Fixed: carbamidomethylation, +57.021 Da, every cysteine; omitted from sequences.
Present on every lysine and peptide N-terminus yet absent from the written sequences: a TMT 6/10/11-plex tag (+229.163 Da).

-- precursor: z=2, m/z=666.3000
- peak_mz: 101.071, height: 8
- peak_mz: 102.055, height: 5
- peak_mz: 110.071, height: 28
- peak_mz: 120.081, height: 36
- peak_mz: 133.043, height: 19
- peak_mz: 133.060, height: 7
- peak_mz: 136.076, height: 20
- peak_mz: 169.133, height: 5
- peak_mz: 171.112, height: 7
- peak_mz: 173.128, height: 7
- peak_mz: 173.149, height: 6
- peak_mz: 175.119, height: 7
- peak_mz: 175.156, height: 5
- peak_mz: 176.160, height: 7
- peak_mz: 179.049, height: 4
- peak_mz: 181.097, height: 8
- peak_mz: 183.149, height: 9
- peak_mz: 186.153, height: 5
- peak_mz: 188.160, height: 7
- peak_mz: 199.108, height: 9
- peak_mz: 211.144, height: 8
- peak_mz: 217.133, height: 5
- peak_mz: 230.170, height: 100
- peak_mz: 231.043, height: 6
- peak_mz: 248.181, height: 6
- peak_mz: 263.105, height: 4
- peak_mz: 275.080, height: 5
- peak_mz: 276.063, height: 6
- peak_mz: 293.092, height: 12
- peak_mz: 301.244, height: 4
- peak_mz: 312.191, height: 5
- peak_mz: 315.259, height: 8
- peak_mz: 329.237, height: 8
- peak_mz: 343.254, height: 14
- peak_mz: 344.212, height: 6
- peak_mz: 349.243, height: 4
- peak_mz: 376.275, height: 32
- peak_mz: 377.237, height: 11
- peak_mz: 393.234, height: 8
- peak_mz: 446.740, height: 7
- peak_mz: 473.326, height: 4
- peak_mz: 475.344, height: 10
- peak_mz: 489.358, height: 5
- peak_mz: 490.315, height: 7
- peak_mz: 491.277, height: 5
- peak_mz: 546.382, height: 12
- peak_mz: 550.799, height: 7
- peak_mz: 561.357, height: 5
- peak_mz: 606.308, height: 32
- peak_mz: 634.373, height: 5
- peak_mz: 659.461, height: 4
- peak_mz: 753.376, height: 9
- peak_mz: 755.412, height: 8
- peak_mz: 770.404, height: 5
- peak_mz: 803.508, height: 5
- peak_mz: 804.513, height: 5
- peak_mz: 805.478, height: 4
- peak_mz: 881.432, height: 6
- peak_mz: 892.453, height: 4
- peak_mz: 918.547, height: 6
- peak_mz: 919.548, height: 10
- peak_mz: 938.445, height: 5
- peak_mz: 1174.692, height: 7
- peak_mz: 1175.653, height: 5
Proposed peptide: NFDFQGTCN [confident]
PTMs: only the fixed ones; Explained intensity: 40%; Bonds covered: 8 of 8; Protein: Fc gamma binding protein (FCGBP, A0A3Q2I7S8); Precursor neutral mass: 1330.585 Da
Annotation:
101.07: immonium Q
120.08: immonium F
133.04: immonium C(cam)
133.06: y1
230.17: intact tag
275.08: y2-18
276.06: y2-17
293.09: y2
344.21: b1
491.28: b2
606.31: b3
753.38: b4
881.43: b5
938.45: b6

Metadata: Material from Equus caballus was analysed. Experimental condition: material: saliva; mixed conditions: acute abdominal disease and healthy horses with pooled internal standard. Digested with trypsin. The spectra were recorded on Q Exactive Plus.